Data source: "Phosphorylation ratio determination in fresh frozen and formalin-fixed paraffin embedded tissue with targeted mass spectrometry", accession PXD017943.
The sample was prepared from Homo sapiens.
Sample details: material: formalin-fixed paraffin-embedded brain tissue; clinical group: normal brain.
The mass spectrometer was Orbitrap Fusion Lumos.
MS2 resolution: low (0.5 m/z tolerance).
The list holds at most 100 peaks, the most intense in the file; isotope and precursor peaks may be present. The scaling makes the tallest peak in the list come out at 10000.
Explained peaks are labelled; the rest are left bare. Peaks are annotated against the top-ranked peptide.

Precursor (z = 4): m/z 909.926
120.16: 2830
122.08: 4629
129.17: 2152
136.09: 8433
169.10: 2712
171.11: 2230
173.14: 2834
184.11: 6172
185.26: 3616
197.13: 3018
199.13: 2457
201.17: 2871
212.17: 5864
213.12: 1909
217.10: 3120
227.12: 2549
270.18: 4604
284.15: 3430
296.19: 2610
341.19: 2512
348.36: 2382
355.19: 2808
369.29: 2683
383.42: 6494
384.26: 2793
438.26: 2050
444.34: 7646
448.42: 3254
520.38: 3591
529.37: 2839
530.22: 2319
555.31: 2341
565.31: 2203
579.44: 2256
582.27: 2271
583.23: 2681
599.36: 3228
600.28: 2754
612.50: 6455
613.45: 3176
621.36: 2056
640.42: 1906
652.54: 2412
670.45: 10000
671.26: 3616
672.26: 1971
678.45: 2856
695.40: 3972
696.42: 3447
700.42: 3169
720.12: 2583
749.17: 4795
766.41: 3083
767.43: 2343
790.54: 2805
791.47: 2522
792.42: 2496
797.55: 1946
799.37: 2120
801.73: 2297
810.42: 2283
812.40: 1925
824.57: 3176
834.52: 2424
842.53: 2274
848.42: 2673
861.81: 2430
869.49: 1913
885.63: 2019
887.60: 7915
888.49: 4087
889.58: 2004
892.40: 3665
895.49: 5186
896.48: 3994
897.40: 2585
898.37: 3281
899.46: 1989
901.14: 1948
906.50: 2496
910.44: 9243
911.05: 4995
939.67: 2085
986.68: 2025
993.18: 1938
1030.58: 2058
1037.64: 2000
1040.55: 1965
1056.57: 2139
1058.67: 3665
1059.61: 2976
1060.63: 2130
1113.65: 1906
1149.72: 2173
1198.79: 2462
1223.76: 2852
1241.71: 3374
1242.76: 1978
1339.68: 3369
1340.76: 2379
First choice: no confident match
Measured neutral mass: 3635.675 Da